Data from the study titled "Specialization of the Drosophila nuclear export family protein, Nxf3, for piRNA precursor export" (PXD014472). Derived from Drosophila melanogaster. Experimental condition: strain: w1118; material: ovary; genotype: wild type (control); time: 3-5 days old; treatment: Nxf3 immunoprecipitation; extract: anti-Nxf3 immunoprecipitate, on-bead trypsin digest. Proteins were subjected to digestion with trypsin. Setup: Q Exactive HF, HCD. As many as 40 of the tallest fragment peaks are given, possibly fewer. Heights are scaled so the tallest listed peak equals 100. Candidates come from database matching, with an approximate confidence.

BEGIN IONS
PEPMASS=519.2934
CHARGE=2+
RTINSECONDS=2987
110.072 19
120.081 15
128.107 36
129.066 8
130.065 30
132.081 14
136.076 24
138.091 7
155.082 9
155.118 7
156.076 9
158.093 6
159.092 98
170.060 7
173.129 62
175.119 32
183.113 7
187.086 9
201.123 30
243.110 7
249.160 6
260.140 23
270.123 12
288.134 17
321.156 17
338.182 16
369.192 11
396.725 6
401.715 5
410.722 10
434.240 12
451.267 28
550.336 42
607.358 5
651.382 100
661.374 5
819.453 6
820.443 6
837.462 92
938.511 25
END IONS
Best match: VTWTVLYR - 99%
Calculated mass: 1036.5706 Da | Explained intensity: 77% | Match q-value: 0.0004 | Protein match: Large ribosomal subunit protein eL24 (RpL24, Q9VJY6) | Residues: 49-56 | Observed mass: 1036.572 Da | Residues whose order the peaks leave open: none
Ions assigned:
* 136.076 = Y immonium
* 158.093 = y1-NH3
* 159.092 = W immonium
* 173.129 = a2
* 175.119 = y1
* 183.113 = b2-H2O
* 201.123 = b2
* 260.140 = int. TW-CO
* 270.123 = int. TW-H2O
* 288.134 = int. TW
* 321.156 = y2-NH3
* 338.182 = y2
* 369.192 = b3-H2O
* 410.722 = y6-NH3(2+)
* 434.240 = y3-NH3
* 451.267 = y3
* 550.336 = y4
* 651.382 = y5
* 819.453 = y6-H2O
* 820.443 = y6-NH3
* 837.462 = y6
* 938.511 = y7